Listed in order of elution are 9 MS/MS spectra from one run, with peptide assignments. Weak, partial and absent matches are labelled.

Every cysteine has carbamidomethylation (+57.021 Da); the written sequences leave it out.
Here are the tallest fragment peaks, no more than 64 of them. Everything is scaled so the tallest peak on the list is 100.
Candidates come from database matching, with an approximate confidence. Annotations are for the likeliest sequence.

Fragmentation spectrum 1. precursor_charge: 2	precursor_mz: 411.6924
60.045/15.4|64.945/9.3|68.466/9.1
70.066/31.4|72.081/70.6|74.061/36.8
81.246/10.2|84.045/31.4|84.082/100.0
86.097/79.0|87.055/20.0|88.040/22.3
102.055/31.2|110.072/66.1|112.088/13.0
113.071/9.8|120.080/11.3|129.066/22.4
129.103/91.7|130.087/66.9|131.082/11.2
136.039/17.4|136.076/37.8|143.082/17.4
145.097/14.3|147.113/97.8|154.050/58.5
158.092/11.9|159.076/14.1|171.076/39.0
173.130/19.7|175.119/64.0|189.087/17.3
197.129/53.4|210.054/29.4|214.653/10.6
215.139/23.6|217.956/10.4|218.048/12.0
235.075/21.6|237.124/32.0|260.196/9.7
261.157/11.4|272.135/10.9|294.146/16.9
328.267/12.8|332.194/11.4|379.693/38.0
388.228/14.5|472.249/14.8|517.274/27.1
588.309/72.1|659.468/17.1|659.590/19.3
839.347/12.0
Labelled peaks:
175.119	y1 +R
388.228	y3 +VN
517.274	y4 +E
588.309	y5 +A
235.075	b2 +SM(+15.99)
158.092	y1-NH3
272.135	y2-NH3
171.076	b2-CH4SO
60.045	a1
379.693	precursor-CH4SO^2
72.081	Imm-V
84.045	Imm-E-H2O
87.055	Imm-N
102.055	Imm-E
112.088	Imm-R-NH3
Possible peptides:
  SM(+15.99)AEVNR - 75%

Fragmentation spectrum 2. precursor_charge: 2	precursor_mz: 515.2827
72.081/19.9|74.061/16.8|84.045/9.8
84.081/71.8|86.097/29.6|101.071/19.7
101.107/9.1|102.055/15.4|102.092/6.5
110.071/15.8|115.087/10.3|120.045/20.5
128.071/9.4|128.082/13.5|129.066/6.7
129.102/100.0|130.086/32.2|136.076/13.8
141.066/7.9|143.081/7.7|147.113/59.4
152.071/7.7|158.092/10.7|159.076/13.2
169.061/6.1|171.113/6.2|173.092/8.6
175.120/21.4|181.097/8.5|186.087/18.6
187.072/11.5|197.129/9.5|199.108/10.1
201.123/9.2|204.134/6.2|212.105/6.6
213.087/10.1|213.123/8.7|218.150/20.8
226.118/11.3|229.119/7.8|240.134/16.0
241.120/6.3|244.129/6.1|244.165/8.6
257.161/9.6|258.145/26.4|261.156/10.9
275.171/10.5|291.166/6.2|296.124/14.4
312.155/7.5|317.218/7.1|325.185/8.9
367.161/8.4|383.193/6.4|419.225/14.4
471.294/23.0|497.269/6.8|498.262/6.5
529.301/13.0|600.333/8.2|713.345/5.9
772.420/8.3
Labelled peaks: none
Possible peptides: no confident match

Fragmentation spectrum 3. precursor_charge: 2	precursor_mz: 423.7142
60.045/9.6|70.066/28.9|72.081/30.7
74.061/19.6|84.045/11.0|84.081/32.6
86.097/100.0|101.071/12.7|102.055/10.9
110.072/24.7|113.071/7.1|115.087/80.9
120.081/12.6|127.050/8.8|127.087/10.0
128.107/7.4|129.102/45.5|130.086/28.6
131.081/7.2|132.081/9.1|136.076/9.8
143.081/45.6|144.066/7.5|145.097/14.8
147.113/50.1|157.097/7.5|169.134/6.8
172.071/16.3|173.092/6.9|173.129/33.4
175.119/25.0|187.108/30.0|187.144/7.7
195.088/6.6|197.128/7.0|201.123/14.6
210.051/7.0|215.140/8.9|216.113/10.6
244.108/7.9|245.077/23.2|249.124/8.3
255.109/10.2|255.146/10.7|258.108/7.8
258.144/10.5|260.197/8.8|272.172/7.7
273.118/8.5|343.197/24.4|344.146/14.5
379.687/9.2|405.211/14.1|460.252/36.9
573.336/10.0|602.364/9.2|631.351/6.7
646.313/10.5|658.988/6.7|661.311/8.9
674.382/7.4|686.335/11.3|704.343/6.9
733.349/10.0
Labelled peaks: none
Possible peptides: no reliable match

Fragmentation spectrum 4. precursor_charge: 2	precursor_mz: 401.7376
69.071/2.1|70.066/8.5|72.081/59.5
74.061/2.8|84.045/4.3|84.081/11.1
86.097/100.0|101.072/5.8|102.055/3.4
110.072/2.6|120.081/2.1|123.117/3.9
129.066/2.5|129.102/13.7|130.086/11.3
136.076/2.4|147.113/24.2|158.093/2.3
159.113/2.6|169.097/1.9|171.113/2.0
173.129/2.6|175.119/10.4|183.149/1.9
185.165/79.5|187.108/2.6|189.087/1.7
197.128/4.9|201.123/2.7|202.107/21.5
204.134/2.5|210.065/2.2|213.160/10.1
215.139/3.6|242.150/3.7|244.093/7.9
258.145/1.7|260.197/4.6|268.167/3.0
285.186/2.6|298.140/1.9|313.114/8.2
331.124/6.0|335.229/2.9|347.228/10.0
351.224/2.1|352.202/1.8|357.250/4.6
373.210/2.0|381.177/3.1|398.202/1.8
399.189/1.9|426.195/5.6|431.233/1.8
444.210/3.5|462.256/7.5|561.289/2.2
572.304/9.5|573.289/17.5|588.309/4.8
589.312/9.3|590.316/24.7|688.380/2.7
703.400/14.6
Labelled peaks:
147.113	y1 +K
260.197	y2 +I
347.228	y3 +S
462.256	y4 +D
590.316	y5 +Q
703.400	y6 +I
352.202	y6^2
213.160	b2 +VI
129.102	y1-H2O
130.086	y1-NH3
572.304	y5-H2O
573.289	y5-NH3
185.165	a2
173.129	SI-CO internal
201.123	SI internal
242.150	IQ internal
244.093	QD internal
313.114	QDS-H2O internal
331.124	QDS internal
444.210	IQDS internal
72.081	Imm-V
84.045	Imm-Q-NH3
84.081	Imm-K-NH3
86.097	Imm-L/I
101.072	Imm-Q
Possible peptides:
  VIQDSIK - 98%
Modifications: none | Elemental formula: C35H63N9O12 | Cleavages seen: 6 of 6 | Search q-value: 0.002

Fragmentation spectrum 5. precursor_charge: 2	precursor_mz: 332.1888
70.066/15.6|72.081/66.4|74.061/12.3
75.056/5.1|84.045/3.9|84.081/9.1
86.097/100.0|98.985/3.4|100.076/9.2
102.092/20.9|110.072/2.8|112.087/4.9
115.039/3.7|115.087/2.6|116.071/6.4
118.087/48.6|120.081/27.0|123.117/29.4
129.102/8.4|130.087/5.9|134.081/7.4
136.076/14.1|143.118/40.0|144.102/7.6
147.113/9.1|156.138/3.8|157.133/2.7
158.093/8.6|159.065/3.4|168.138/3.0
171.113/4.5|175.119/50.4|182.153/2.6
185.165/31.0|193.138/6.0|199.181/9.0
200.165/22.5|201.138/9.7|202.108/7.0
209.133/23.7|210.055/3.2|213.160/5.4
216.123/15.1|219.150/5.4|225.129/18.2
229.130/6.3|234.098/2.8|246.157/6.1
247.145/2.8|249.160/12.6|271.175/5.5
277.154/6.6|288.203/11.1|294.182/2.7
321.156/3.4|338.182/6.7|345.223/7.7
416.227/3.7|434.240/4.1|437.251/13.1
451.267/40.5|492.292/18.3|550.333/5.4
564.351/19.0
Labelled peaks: none
Possible peptides: no confident match

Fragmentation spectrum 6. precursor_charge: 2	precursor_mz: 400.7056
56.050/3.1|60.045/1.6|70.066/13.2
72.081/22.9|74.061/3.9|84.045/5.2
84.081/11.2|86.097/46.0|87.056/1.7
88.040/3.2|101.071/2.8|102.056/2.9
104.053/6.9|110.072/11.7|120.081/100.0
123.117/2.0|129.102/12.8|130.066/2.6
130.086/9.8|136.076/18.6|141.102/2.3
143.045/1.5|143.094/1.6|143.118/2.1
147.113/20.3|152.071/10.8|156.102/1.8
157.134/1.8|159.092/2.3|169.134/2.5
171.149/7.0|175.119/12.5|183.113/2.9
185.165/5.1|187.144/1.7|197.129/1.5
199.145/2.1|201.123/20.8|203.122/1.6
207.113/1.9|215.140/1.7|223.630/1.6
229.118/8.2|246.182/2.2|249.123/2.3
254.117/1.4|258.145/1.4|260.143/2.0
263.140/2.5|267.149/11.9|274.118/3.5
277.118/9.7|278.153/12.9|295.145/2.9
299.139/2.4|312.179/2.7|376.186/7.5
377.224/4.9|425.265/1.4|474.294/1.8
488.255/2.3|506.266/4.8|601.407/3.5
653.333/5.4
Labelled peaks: none
Possible peptides: no reliable match

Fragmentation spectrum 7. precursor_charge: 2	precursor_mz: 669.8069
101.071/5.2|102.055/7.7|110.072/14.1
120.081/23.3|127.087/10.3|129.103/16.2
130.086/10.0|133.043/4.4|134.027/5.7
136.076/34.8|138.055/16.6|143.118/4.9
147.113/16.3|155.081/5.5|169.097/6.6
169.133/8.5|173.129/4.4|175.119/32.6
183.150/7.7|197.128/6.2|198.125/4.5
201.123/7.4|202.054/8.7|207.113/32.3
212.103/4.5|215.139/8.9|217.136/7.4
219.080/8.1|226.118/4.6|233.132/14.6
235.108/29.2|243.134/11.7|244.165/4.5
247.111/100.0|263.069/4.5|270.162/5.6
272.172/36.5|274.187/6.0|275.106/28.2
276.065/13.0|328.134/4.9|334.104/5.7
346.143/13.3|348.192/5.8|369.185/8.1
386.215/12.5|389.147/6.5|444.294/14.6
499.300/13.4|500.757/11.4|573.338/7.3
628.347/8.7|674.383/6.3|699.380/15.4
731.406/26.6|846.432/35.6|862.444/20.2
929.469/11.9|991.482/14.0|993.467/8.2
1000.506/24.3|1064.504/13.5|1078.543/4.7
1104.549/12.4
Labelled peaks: none
Possible peptides: unknown
Seems to contain ions of: AYLEYAELPNR (2+), giving y1 175.119, b2 235.108, b3 348.192, y3 386.215, y4 499.300, y6 699.380, y7 862.444, y8 991.482

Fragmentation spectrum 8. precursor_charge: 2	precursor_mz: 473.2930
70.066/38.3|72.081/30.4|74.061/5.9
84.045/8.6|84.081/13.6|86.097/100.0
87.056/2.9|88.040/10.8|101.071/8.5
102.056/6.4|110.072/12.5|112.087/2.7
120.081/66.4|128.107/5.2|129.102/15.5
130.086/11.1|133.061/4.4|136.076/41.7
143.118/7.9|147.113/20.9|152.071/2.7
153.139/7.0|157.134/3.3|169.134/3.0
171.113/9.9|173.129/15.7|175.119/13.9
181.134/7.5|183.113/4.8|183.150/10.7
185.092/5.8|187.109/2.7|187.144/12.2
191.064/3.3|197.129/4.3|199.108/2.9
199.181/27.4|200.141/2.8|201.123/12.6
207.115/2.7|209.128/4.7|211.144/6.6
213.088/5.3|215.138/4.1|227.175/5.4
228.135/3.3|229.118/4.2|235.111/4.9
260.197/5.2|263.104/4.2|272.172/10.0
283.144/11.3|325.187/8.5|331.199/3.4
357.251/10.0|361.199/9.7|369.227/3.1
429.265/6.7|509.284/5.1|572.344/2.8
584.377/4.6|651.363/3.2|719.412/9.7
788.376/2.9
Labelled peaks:
147.113	y1 +K
260.197	y2 +I
357.251	y3 +P
572.344	y5 +TN
719.412	y6 +F
227.175	b2 +LI
129.102	y1-H2O
130.086	y1-NH3
199.181	a2
183.150	PI-CO internal
211.144	PI internal
325.187	NPI internal
70.066	Imm-P
74.061	Imm-T
84.081	Imm-K-NH3
86.097	Imm-L/I
87.056	Imm-N
120.081	Imm-F
Possible peptides:
  LIFTNPIK - 65%

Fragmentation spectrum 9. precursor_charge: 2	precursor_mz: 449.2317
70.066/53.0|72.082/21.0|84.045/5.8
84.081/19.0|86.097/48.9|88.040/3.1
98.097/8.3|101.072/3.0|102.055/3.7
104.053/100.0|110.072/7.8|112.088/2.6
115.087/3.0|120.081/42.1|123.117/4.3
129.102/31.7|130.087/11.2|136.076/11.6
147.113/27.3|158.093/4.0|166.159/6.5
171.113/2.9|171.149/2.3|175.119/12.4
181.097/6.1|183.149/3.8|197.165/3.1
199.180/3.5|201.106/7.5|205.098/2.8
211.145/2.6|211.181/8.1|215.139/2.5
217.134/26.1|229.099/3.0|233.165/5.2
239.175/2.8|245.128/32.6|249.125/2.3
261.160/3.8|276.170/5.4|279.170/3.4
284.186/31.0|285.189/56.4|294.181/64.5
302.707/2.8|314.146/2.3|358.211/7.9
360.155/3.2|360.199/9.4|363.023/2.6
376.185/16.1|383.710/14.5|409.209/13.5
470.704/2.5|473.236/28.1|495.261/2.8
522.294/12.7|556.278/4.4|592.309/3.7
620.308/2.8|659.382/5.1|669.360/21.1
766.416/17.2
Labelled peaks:
147.113	y1 +K
294.181	y2 +F
409.209	y3 +D
522.294	y4 +L
669.360	y5 +F
766.416	y6 +P
383.710	y6^2
229.099	b2 +MP
129.102	y1-H2O
130.087	y1-NH3
276.170	y2-H2O
201.106	a2
217.134	PF-CO internal
233.165	FL-CO internal
245.128	PF internal
261.160	FL internal
358.211	PFL internal
376.185	FLD internal
473.236	PFLD internal
620.308	PFLDF internal
70.066	Imm-P
84.081	Imm-K-NH3
86.097	Imm-L/I
88.040	Imm-D
104.053	Imm-M
120.081	Imm-F
Possible peptides:
  MPFLDFK - 95%
Modifications: none | Elemental formula: C44H64N8O10S | Cleavages seen: 6 of 6 | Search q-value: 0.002

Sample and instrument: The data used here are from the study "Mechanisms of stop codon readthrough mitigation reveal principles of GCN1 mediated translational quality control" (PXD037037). Species in the dataset: Caenorhabditis elegans and Homo sapiens. Peptides were generated by digestion with trypsin. Tandem mass spectra were obtained on Q Exactive HF by means of HCD fragmentation.